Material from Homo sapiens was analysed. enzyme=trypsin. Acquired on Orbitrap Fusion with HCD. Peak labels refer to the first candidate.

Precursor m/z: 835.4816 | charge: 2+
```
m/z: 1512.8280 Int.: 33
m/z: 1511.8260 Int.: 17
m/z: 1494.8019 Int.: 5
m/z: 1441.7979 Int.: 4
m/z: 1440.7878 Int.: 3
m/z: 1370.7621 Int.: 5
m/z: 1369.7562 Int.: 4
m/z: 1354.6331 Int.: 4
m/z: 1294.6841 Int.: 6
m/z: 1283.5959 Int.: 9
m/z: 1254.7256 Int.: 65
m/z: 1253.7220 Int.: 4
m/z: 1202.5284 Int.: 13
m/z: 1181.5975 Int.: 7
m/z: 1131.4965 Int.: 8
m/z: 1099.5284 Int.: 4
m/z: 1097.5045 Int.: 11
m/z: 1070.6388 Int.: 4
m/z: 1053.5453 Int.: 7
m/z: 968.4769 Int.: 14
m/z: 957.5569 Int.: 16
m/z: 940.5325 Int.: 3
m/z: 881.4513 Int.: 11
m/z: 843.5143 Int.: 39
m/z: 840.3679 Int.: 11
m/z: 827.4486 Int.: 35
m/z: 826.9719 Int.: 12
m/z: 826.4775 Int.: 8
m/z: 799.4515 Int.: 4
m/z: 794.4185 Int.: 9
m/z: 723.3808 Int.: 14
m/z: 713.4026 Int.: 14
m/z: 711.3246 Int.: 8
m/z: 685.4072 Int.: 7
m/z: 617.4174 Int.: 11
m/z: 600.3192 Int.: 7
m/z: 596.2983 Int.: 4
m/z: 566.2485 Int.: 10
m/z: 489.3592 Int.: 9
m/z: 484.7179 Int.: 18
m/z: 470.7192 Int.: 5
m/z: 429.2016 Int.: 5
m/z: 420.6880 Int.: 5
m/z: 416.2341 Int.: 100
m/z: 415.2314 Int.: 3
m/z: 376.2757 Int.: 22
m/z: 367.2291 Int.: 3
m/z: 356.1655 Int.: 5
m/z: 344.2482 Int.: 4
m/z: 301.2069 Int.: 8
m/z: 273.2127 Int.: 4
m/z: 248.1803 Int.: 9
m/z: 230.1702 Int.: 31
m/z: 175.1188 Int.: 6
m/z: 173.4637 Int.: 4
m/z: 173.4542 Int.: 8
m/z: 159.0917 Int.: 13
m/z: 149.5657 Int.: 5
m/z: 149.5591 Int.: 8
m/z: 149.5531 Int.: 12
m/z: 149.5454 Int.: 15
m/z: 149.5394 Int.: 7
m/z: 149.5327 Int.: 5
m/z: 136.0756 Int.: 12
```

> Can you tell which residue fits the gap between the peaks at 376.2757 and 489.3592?
It works out to 113.0835, which fits leucine or isoleucine (L/I) (residue mass 113.0841).

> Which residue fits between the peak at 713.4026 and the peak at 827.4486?
The residue mass of asparagine (N) is 114.0429, which matches the gap of 114.0460.

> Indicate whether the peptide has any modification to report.
Yes. Mods: a TMT 6/10/11-plex tag on the N-terminus and a TMT 6/10/11-plex tag on K11.

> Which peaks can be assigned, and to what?
376.2757: y1 +K(tmt), 489.3592: y2 +L, 617.4174: y3 +Q, 843.5143: y5 +PE, 957.5569: y6 +N, 1070.6388: y7 +L, 1254.7256: y9 +PS, 1369.7562: y10 +D, 301.2069: b1 +(tmt)-A, 416.2341: b2 +D, 600.3192: b4 +PS, 713.4026: b5 +L, 827.4486: b6 +N, 1053.5453: b8 +PE, 1181.5975: b9 +Q, 1294.6841: b10 +L, 940.5325: y6-NH3, 273.2127: a1, 685.4072: a5, 799.4515: a6, 826.4775: prec-H2O++, 826.9719: prec-NH3++, 230.1702: tag ion, 1370.7621: y10 iso1

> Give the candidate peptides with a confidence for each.
(tmt)-ADPSLNPEQLK(tmt)
Probability correct: 99%